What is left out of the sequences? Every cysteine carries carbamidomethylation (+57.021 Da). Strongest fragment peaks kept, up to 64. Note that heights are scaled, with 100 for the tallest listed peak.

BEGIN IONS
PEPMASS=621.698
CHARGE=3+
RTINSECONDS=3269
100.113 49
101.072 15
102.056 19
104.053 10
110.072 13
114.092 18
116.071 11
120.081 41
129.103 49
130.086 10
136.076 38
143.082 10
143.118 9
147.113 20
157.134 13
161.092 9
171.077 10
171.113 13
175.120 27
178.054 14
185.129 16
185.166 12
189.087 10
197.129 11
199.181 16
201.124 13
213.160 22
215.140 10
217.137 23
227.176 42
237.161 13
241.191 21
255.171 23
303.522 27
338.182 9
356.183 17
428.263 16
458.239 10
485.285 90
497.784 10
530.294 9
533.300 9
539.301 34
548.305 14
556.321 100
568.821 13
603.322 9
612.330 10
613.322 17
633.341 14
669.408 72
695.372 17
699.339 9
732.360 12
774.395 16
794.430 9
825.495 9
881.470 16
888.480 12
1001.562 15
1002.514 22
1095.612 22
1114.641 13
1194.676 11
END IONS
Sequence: [+42.0106]-VLLKPASEGTGVIAGGPVR, 0.25
Ions assigned:
175.12 y1
428.26 y4
485.29 y5
556.32 y6
669.41 y7
825.50 y9
255.17 b2
1095.61 b11
548.31 b11^2
1194.68 b12
539.30 y6-NH3
237.16 b2-H2O
114.09 a1
227.18 a2
102.06 imm E

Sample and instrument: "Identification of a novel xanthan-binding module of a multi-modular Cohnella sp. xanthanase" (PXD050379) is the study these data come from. The biological source of the sample is Cohnella sp. Recorded for this sample: strain: 56 VKM B-36720; genome: JAZDQE000000000; material: culture supernatant (secretome); extract: in-gel tryptic digest. Peptides were produced with trypsin as the protease. Peptides were fragmented with HCD and the spectra were recorded on Q Exactive HF.